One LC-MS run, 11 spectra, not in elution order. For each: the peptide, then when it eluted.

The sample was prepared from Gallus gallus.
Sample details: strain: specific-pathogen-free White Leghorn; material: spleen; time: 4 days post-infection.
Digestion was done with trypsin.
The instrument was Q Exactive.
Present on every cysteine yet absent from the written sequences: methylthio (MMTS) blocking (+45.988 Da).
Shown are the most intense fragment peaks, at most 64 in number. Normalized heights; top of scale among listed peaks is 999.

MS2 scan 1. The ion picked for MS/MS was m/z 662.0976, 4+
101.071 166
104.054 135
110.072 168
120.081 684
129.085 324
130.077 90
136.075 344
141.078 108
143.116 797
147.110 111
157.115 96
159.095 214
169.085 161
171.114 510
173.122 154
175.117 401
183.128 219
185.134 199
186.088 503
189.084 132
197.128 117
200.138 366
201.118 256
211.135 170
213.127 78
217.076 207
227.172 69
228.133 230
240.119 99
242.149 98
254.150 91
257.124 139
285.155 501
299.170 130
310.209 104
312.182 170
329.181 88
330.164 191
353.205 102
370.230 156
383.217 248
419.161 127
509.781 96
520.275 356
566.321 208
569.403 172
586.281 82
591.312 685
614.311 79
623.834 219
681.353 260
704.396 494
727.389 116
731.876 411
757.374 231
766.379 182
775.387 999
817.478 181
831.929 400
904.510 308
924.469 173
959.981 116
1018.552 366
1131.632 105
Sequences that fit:
- GLNITDLAGQLSTDDLNSLIAHAHR (prob. 99%)
Interpreted peaks:
101.071 166 immonium Q
104.054 135 n/a
110.072 168 immonium H
120.081 684 n/a
129.085 324 n/a
130.077 90 n/a
136.075 344 n/a
141.078 108 n/a
143.116 797 a2
147.110 111 n/a
157.115 96 n/a
159.095 214 n/a
169.085 161 n/a
171.114 510 b2
173.122 154 n/a
175.117 401 y1
183.128 219 n/a
185.134 199 n/a
186.088 503 int GQ
189.084 132 n/a
197.128 117 n/a
200.138 366 int LN-CO
201.118 256 n/a
211.135 170 n/a
213.127 78 n/a
217.076 207 n/a
227.172 69 n/a
228.133 230 int LN
240.119 99 n/a
242.149 98 int QL
254.150 91 n/a
257.124 139 int AGQ
285.155 501 b3
299.170 130 int GQL
310.209 104 n/a
312.182 170 y2
329.181 88 int NIT
330.164 191 int ITD
353.205 102 n/a
370.230 156 n/a
383.217 248 y3
419.161 127 n/a
509.781 96 y9++
520.275 356 y4
566.321 208 y10++
569.403 172 n/a
586.281 82 n/a
591.312 685 y5
614.311 79 b6
623.834 219 y11++
681.353 260 y12++
704.396 494 y6
727.389 116 b7
731.876 411 y13++
757.374 231 n/a
766.379 182 y14-H2O++
775.387 999 y14++
817.478 181 y7
831.929 400 y15++
904.510 308 y8
924.469 173 y17++
959.981 116 y18++
1018.552 366 y9
1131.632 105 y10
Elution time: 147.2 minutes

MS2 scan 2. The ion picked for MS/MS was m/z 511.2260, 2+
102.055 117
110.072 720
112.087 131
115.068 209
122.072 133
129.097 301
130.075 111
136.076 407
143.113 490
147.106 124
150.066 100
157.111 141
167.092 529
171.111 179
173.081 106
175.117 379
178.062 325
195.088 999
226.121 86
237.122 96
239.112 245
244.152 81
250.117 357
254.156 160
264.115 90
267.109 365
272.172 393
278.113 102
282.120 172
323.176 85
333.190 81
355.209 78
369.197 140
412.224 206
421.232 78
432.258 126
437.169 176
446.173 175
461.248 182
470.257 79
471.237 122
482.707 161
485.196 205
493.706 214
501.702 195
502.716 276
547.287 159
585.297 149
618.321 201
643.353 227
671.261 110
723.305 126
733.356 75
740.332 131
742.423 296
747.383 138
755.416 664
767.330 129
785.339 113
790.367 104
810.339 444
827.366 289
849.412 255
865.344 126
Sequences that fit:
- GHSCYRPR (prob. 98%)
Interpreted peaks:
102.055 117 n/a
110.072 720 immonium H
112.087 131 immonium R-NH3
115.068 209 n/a
122.072 133 n/a
129.097 301 n/a
130.075 111 n/a
136.076 407 immonium Y
143.113 490 n/a
147.106 124 n/a
150.066 100 n/a
157.111 141 n/a
167.092 529 a2
171.111 179 n/a
173.081 106 n/a
175.117 379 y1
178.062 325 n/a
195.088 999 b2
226.121 86 n/a
237.122 96 n/a
239.112 245 n/a
244.152 81 n/a
250.117 357 n/a
254.156 160 n/a
264.115 90 n/a
267.109 365 n/a
272.172 393 y2
278.113 102 n/a
282.120 172 b3
323.176 85 n/a
333.190 81 n/a
355.209 78 n/a
369.197 140 n/a
412.224 206 n/a
421.232 78 n/a
432.258 126 n/a
437.169 176 n/a
446.173 175 n/a
461.248 182 n/a
470.257 79 n/a
471.237 122 n/a
482.707 161 n/a
485.196 205 n/a
493.706 214 n/a
501.702 195 n/a
502.716 276 prec-NH3++
547.287 159 n/a
585.297 149 n/a
618.321 201 n/a
643.353 227 n/a
671.261 110 n/a
723.305 126 y5-NH3
733.356 75 n/a
740.332 131 y5
742.423 296 n/a
747.383 138 n/a
755.416 664 n/a
767.330 129 n/a
785.339 113 n/a
790.367 104 n/a
810.339 444 y6-NH3
827.366 289 y6
849.412 255 n/a
865.344 126 n/a
Elution time: 19.6 minutes

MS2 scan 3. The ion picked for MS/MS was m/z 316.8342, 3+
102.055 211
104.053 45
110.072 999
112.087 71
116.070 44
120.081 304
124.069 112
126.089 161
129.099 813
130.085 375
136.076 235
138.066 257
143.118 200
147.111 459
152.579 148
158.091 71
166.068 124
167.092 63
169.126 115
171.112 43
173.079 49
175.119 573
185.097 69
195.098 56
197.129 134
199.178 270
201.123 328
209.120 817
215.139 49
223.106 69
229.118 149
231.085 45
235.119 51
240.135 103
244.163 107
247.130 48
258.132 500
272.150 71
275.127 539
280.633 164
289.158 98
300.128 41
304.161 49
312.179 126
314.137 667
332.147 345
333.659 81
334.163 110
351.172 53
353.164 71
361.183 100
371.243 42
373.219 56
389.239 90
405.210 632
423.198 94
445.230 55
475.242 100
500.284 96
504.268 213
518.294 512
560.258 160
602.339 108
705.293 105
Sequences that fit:
- HHGIDLEK (prob. 98%)
Interpreted peaks:
102.055 211 immonium E
104.053 45 n/a
110.072 999 immonium H
112.087 71 n/a
116.070 44 n/a
120.081 304 n/a
124.069 112 n/a
126.089 161 n/a
129.099 813 n/a
130.085 375 y1-NH3
136.076 235 n/a
138.066 257 b2++
143.118 200 n/a
147.111 459 y1
152.579 148 n/a
158.091 71 n/a
166.068 124 n/a
167.092 63 n/a
169.126 115 n/a
171.112 43 n/a
173.079 49 n/a
175.119 573 n/a
185.097 69 n/a
195.098 56 n/a
197.129 134 n/a
199.178 270 n/a
201.123 328 n/a
209.120 817 n/a
215.139 49 n/a
223.106 69 n/a
229.118 149 n/a
231.085 45 n/a
235.119 51 n/a
240.135 103 n/a
244.163 107 n/a
247.130 48 a2
258.132 500 n/a
272.150 71 n/a
275.127 539 b2
280.633 164 b5++
289.158 98 n/a
300.128 41 n/a
304.161 49 n/a
312.179 126 n/a
314.137 667 b3-H2O
332.147 345 b3
333.659 81 n/a
334.163 110 n/a
351.172 53 n/a
353.164 71 n/a
361.183 100 n/a
371.243 42 n/a
373.219 56 n/a
389.239 90 y3
405.210 632 n/a
423.198 94 int HGID
445.230 55 b4
475.242 100 n/a
500.284 96 n/a
504.268 213 y4
518.294 512 n/a
560.258 160 b5
602.339 108 n/a
705.293 105 n/a
Elution time: 23.2 minutes

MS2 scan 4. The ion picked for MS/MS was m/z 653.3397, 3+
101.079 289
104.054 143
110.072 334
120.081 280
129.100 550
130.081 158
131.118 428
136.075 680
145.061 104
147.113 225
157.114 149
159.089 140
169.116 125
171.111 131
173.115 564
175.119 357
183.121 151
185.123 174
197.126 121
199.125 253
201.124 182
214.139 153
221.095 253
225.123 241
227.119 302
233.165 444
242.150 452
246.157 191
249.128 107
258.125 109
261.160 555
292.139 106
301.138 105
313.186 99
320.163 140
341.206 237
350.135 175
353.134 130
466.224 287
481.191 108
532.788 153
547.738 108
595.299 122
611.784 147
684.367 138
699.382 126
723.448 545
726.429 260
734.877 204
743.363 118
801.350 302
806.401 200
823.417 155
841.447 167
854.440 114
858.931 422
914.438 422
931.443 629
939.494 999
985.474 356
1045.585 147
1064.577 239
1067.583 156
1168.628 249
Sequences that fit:
- LQAYDAQTKPVLEYYR (prob. 99%)
Interpreted peaks:
101.079 289 n/a
104.054 143 n/a
110.072 334 n/a
120.081 280 n/a
129.100 550 n/a
130.081 158 n/a
131.118 428 n/a
136.075 680 immonium Y
145.061 104 n/a
147.113 225 n/a
157.114 149 n/a
159.089 140 n/a
169.116 125 n/a
171.111 131 n/a
173.115 564 n/a
175.119 357 y1
183.121 151 n/a
185.123 174 n/a
197.126 121 n/a
199.125 253 n/a
201.124 182 n/a
214.139 153 n/a
221.095 253 n/a
225.123 241 b2-NH3
227.119 302 n/a
233.165 444 n/a
242.150 452 b2
246.157 191 n/a
249.128 107 n/a
258.125 109 n/a
261.160 555 n/a
292.139 106 n/a
301.138 105 n/a
313.186 99 b3
320.163 140 n/a
341.206 237 n/a
350.135 175 int AYD
353.134 130 n/a
466.224 287 n/a
481.191 108 n/a
532.788 153 n/a
547.738 108 n/a
595.299 122 n/a
611.784 147 n/a
684.367 138 y11++
699.382 126 n/a
723.448 545 n/a
726.429 260 n/a
734.877 204 n/a
743.363 118 y5
801.350 302 n/a
806.401 200 n/a
823.417 155 y13++
841.447 167 n/a
854.440 114 n/a
858.931 422 y14++
914.438 422 y15-NH3++
931.443 629 n/a
939.494 999 y7
985.474 356 n/a
1045.585 147 n/a
1064.577 239 n/a
1067.583 156 y8
1168.628 249 y9
Elution time: 78.6 minutes

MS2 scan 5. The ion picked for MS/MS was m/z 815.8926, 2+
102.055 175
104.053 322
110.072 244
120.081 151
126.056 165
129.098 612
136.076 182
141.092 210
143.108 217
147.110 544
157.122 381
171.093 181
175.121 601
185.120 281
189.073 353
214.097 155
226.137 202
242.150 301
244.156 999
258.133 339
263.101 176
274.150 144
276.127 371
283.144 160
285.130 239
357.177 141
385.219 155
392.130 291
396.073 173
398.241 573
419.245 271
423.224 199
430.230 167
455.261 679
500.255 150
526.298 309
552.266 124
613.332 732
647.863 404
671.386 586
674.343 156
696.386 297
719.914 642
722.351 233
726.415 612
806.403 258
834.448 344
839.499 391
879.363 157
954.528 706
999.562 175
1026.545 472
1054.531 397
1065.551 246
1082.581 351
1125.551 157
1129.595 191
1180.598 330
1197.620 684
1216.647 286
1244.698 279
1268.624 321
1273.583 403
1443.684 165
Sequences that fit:
- MGSSADQDLLSAGPGPK (prob. 99%)
Interpreted peaks:
102.055 175 n/a
104.053 322 immonium M
110.072 244 n/a
120.081 151 n/a
126.056 165 n/a
129.098 612 n/a
136.076 182 n/a
141.092 210 n/a
143.108 217 n/a
147.110 544 n/a
157.122 381 n/a
171.093 181 n/a
175.121 601 n/a
185.120 281 n/a
189.073 353 b2
214.097 155 n/a
226.137 202 n/a
242.150 301 n/a
244.156 999 n/a
258.133 339 n/a
263.101 176 n/a
274.150 144 n/a
276.127 371 n/a
283.144 160 n/a
285.130 239 n/a
357.177 141 int QDL
385.219 155 n/a
392.130 291 n/a
396.073 173 n/a
398.241 573 y4
419.245 271 n/a
423.224 199 n/a
430.230 167 n/a
455.261 679 y5
500.255 150 n/a
526.298 309 y6
552.266 124 n/a
613.332 732 y7
647.863 404 n/a
671.386 586 n/a
674.343 156 n/a
696.386 297 n/a
719.914 642 n/a
722.351 233 n/a
726.415 612 y8
806.403 258 n/a
834.448 344 n/a
839.499 391 y9
879.363 157 n/a
954.528 706 y10
999.562 175 n/a
1026.545 472 n/a
1054.531 397 n/a
1065.551 246 y11-NH3
1082.581 351 y11
1125.551 157 n/a
1129.595 191 n/a
1180.598 330 y12-NH3
1197.620 684 y12
1216.647 286 n/a
1244.698 279 n/a
1268.624 321 n/a
1273.583 403 n/a
1443.684 165 n/a
Elution time: 69.8 minutes

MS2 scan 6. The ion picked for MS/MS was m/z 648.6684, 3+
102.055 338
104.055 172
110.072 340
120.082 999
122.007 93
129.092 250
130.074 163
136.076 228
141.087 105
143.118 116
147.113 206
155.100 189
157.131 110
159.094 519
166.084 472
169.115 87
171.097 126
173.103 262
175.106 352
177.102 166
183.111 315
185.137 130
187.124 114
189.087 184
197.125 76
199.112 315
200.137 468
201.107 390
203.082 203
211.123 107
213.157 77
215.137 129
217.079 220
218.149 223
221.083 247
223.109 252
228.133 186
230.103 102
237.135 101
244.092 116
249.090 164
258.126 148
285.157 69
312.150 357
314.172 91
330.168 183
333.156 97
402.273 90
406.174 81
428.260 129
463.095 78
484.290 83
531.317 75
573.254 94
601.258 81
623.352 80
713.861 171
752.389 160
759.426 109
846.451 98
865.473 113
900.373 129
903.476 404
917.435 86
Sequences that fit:
- DTIVQGLNEAGSDLEAIAK (prob. 99%)
Interpreted peaks:
102.055 338 immonium E
104.055 172 n/a
110.072 340 n/a
120.082 999 n/a
122.007 93 n/a
129.092 250 n/a
130.074 163 n/a
136.076 228 n/a
141.087 105 n/a
143.118 116 n/a
147.113 206 y1
155.100 189 n/a
157.131 110 n/a
159.094 519 n/a
166.084 472 n/a
169.115 87 n/a
171.097 126 n/a
173.103 262 n/a
175.106 352 n/a
177.102 166 n/a
183.111 315 n/a
185.137 130 n/a
187.124 114 n/a
189.087 184 a2
197.125 76 n/a
199.112 315 n/a
200.137 468 n/a
201.107 390 n/a
203.082 203 n/a
211.123 107 n/a
213.157 77 n/a
215.137 129 n/a
217.079 220 b2
218.149 223 y2
221.083 247 n/a
223.109 252 n/a
228.133 186 n/a
230.103 102 n/a
237.135 101 n/a
244.092 116 n/a
249.090 164 n/a
258.126 148 n/a
285.157 69 n/a
312.150 357 b3-H2O
314.172 91 n/a
330.168 183 b3
333.156 97 n/a
402.273 90 y4
406.174 81 n/a
428.260 129 n/a
463.095 78 n/a
484.290 83 n/a
531.317 75 y5
573.254 94 n/a
601.258 81 n/a
623.352 80 n/a
713.861 171 n/a
752.389 160 n/a
759.426 109 y7
846.451 98 y8
865.473 113 n/a
900.373 129 n/a
903.476 404 y9
917.435 86 n/a
Elution time: 144.2 minutes

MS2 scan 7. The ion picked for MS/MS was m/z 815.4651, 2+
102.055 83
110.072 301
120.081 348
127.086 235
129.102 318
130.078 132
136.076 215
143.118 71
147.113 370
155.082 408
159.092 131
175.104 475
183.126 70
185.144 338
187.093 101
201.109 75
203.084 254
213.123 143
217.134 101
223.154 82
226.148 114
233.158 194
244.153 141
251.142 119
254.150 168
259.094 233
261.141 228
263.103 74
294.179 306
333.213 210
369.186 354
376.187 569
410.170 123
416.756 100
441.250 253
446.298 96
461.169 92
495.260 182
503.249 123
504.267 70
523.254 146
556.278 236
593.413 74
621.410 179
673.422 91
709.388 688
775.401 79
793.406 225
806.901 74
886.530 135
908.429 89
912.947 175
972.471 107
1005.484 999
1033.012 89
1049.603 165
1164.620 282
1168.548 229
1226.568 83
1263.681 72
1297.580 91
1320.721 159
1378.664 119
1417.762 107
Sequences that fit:
- LVPGVDYNVNIISVK (prob. 99%)
Interpreted peaks:
102.055 83 n/a
110.072 301 n/a
120.081 348 n/a
127.086 235 n/a
129.102 318 y1-H2O
130.078 132 n/a
136.076 215 immonium Y
143.118 71 n/a
147.113 370 y1
155.082 408 n/a
159.092 131 n/a
175.104 475 n/a
183.126 70 n/a
185.144 338 n/a
187.093 101 n/a
201.109 75 n/a
203.084 254 n/a
213.123 143 n/a
217.134 101 n/a
223.154 82 n/a
226.148 114 n/a
233.158 194 n/a
244.153 141 n/a
251.142 119 n/a
254.150 168 int VPG
259.094 233 n/a
261.141 228 n/a
263.103 74 n/a
294.179 306 n/a
333.213 210 y3
369.186 354 n/a
376.187 569 n/a
410.170 123 n/a
416.756 100 n/a
441.250 253 n/a
446.298 96 y4
461.169 92 n/a
495.260 182 n/a
503.249 123 n/a
504.267 70 n/a
523.254 146 n/a
556.278 236 n/a
593.413 74 n/a
621.410 179 n/a
673.422 91 y6
709.388 688 y13++
775.401 79 n/a
793.406 225 n/a
806.901 74 n/a
886.530 135 y8
908.429 89 n/a
912.947 175 n/a
972.471 107 n/a
1005.484 999 n/a
1033.012 89 n/a
1049.603 165 y9
1164.620 282 y10
1168.548 229 n/a
1226.568 83 n/a
1263.681 72 y11
1297.580 91 n/a
1320.721 159 y12
1378.664 119 n/a
1417.762 107 y13
Another precursor seems to contribute: AMEEYPDSCAVLVR [z=2] - b2 203.084, b4 461.169, y7 793.406, y8 908.429, y9 1005.484, y10 1168.548
Elution time: 115.4 minutes

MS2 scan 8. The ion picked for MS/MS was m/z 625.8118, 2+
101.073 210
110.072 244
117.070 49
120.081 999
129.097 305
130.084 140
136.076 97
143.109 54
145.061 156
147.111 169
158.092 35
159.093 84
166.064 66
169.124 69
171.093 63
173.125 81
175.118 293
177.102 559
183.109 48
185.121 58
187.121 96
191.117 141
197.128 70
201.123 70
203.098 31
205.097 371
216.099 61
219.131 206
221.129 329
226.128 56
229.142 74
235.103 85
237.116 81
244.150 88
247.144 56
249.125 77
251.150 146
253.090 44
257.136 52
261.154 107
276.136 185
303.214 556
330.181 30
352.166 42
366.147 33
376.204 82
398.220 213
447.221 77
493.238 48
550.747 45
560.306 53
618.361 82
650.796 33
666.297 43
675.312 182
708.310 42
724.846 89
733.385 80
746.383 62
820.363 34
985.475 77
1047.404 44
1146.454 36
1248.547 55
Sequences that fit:
- TFQQWLADNK (prob. 99%)
Interpreted peaks:
101.073 210 n/a
110.072 244 n/a
117.070 49 n/a
120.081 999 immonium F
129.097 305 n/a
130.084 140 y1-NH3
136.076 97 n/a
143.109 54 n/a
145.061 156 n/a
147.111 169 y1
158.092 35 n/a
159.093 84 immonium W
166.064 66 n/a
169.124 69 n/a
171.093 63 n/a
173.125 81 n/a
175.118 293 n/a
177.102 559 n/a
183.109 48 n/a
185.121 58 n/a
187.121 96 n/a
191.117 141 n/a
197.128 70 n/a
201.123 70 n/a
203.098 31 n/a
205.097 371 n/a
216.099 61 n/a
219.131 206 n/a
221.129 329 a2
226.128 56 n/a
229.142 74 n/a
235.103 85 n/a
237.116 81 n/a
244.150 88 n/a
247.144 56 n/a
249.125 77 b2
251.150 146 n/a
253.090 44 n/a
257.136 52 n/a
261.154 107 y2
276.136 185 n/a
303.214 556 n/a
330.181 30 n/a
352.166 42 n/a
366.147 33 n/a
376.204 82 n/a
398.220 213 n/a
447.221 77 y4
493.238 48 y8-NH3++
550.747 45 n/a
560.306 53 y5
618.361 82 n/a
650.796 33 n/a
666.297 43 n/a
675.312 182 n/a
708.310 42 n/a
724.846 89 n/a
733.385 80 n/a
746.383 62 y6
820.363 34 n/a
985.475 77 y8-NH3
1047.404 44 n/a
1146.454 36 n/a
1248.547 55 n/a
Elution time: 92.0 minutes

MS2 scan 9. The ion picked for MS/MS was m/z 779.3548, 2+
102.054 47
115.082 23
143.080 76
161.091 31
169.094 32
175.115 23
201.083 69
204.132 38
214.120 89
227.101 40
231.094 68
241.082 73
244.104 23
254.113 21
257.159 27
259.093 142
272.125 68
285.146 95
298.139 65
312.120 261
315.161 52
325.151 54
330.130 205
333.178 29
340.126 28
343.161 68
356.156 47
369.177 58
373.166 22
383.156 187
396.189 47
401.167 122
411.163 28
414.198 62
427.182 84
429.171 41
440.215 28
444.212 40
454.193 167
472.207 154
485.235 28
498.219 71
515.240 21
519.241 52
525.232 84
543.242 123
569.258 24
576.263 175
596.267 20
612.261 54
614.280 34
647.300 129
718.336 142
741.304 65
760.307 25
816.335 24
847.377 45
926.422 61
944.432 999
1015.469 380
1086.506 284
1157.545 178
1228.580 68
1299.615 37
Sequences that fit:
- EEAAAAAPEAAGGEEGK (prob. 99%)
Interpreted peaks:
102.054 47 a1
115.082 23 n/a
143.080 76 int AA
161.091 31 n/a
169.094 32 n/a
175.115 23 n/a
201.083 69 n/a
204.132 38 y2
214.120 89 int AAA
227.101 40 int PE
231.094 68 n/a
241.082 73 b2-H2O
244.104 23 n/a
254.113 21 int EAA-H2O
257.159 27 n/a
259.093 142 b2
272.125 68 int EAA
285.146 95 n/a
298.139 65 int APE
312.120 261 b3-H2O
315.161 52 n/a
325.151 54 n/a
330.130 205 b3
333.178 29 y3
340.126 28 n/a
343.161 68 int EAAA
356.156 47 n/a
369.177 58 int AAPE
373.166 22 n/a
383.156 187 b4-H2O
396.189 47 n/a
401.167 122 b4
411.163 28 n/a
414.198 62 n/a
427.182 84 n/a
429.171 41 n/a
440.215 28 n/a
444.212 40 y4-H2O
454.193 167 b5-H2O
472.207 154 b5
485.235 28 n/a
498.219 71 n/a
515.240 21 n/a
519.241 52 y5
525.232 84 b6-H2O
543.242 123 b6
569.258 24 n/a
576.263 175 y6
596.267 20 b7-H2O
612.261 54 n/a
614.280 34 b7
647.300 129 y7
718.336 142 y8
741.304 65 n/a
760.307 25 n/a
816.335 24 n/a
847.377 45 y9
926.422 61 y10-H2O
944.432 999 y10
1015.469 380 y11
1086.506 284 y12
1157.545 178 y13
1228.580 68 y14
1299.615 37 y15
Elution time: 30.6 minutes

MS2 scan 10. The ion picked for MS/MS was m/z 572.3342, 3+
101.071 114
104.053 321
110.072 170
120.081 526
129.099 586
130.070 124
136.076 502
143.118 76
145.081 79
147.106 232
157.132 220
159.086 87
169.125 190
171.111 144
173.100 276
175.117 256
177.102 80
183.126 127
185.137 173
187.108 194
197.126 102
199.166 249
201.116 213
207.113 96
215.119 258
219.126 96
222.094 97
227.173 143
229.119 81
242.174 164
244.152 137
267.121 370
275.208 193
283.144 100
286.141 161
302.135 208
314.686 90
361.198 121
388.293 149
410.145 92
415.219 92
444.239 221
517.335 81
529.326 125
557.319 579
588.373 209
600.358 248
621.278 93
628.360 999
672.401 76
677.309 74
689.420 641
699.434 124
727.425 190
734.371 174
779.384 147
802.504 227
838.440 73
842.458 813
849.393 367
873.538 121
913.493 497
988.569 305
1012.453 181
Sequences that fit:
- RGVMLAVDAITAELKK (prob. 99%)
Interpreted peaks:
101.071 114 n/a
104.053 321 immonium M
110.072 170 n/a
120.081 526 n/a
129.099 586 n/a
130.070 124 n/a
136.076 502 n/a
143.118 76 n/a
145.081 79 n/a
147.106 232 n/a
157.132 220 n/a
159.086 87 n/a
169.125 190 n/a
171.111 144 n/a
173.100 276 n/a
175.117 256 n/a
177.102 80 n/a
183.126 127 n/a
185.137 173 n/a
187.108 194 n/a
197.126 102 n/a
199.166 249 n/a
201.116 213 n/a
207.113 96 n/a
215.119 258 n/a
219.126 96 n/a
222.094 97 n/a
227.173 143 n/a
229.119 81 n/a
242.174 164 n/a
244.152 137 n/a
267.121 370 n/a
275.208 193 y2
283.144 100 n/a
286.141 161 int AVD
302.135 208 int TAE
314.686 90 b6++
361.198 121 n/a
388.293 149 y3
410.145 92 n/a
415.219 92 int ITAE
444.239 221 b4
517.335 81 y4
529.326 125 a5
557.319 579 b5
588.373 209 y5
600.358 248 n/a
621.278 93 n/a
628.360 999 b6
672.401 76 n/a
677.309 74 n/a
689.420 641 y6
699.434 124 a7
727.425 190 b7
734.371 174 n/a
779.384 147 n/a
802.504 227 y7
838.440 73 n/a
842.458 813 b8
849.393 367 n/a
873.538 121 y8
913.493 497 b9
988.569 305 y9
1012.453 181 n/a
Elution time: 116.7 minutes

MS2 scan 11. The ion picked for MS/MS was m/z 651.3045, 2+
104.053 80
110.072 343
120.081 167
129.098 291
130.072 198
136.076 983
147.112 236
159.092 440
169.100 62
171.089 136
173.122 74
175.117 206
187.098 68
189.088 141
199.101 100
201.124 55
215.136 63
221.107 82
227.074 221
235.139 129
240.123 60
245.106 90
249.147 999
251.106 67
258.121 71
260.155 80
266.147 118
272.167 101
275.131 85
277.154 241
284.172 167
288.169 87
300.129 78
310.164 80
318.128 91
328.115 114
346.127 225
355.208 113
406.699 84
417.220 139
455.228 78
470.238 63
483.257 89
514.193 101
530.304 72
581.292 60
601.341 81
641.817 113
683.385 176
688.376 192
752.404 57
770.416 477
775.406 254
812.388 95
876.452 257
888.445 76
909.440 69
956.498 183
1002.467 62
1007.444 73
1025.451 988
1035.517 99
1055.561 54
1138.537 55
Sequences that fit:
- YICTSSAIQNR (prob. 99%)
Interpreted peaks:
104.053 80 n/a
110.072 343 n/a
120.081 167 n/a
129.098 291 n/a
130.072 198 n/a
136.076 983 immonium Y
147.112 236 n/a
159.092 440 n/a
169.100 62 n/a
171.089 136 n/a
173.122 74 n/a
175.117 206 y1
187.098 68 n/a
189.088 141 n/a
199.101 100 n/a
201.124 55 n/a
215.136 63 n/a
221.107 82 n/a
227.074 221 n/a
235.139 129 n/a
240.123 60 n/a
245.106 90 n/a
249.147 999 n/a
251.106 67 n/a
258.121 71 n/a
260.155 80 n/a
266.147 118 n/a
272.167 101 n/a
275.131 85 n/a
277.154 241 b2
284.172 167 n/a
288.169 87 n/a
300.129 78 n/a
310.164 80 n/a
318.128 91 n/a
328.115 114 n/a
346.127 225 n/a
355.208 113 n/a
406.699 84 n/a
417.220 139 y3
455.228 78 n/a
470.238 63 n/a
483.257 89 n/a
514.193 101 n/a
530.304 72 y4
581.292 60 n/a
601.341 81 y5
641.817 113 n/a
683.385 176 n/a
688.376 192 y6
752.404 57 n/a
770.416 477 n/a
775.406 254 y7
812.388 95 n/a
876.452 257 y8
888.445 76 n/a
909.440 69 n/a
956.498 183 n/a
1002.467 62 n/a
1007.444 73 y9-H2O
1025.451 988 y9
1035.517 99 n/a
1055.561 54 n/a
1138.537 55 y10
Elution time: 65.1 minutes